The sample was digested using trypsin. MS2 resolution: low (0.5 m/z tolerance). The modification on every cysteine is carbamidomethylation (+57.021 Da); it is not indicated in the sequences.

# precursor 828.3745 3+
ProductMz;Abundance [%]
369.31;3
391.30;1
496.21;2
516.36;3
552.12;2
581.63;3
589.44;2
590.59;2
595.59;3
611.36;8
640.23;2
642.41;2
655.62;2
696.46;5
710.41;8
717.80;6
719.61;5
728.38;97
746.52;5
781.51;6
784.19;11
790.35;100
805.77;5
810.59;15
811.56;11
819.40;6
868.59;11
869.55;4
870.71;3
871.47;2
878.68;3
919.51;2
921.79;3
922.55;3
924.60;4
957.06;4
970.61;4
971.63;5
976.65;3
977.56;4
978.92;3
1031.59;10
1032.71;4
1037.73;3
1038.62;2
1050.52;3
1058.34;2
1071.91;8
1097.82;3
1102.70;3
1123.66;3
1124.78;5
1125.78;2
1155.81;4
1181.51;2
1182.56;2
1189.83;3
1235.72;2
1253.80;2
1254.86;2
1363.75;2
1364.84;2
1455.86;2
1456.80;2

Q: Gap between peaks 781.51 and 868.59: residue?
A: Gap of 87.08 observed, consistent with residue mass 87.03 for serine (S).

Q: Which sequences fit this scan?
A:
* DPEGNKYMDMLSAYSAVNQGHR | 99%

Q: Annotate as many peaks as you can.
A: y3 (369.31), y9(2+) (516.36), y11(2+) (595.59), y5 (611.36), y6 (710.41), y7 (781.51), y21-H2O(3+) (784.19), y21(3+) (790.35), y8 (868.59), y8 isotope (869.55), y9 (1031.59), y9 isotope (1032.71), b9 (1050.52), y10 (1102.70), b10 (1181.51)

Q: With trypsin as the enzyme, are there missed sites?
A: Missed cleavage count: 1; located after K6.

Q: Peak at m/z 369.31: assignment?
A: m/z 369.31 is assigned as y3, that is, the last 3 residues (GHR), charge 1+.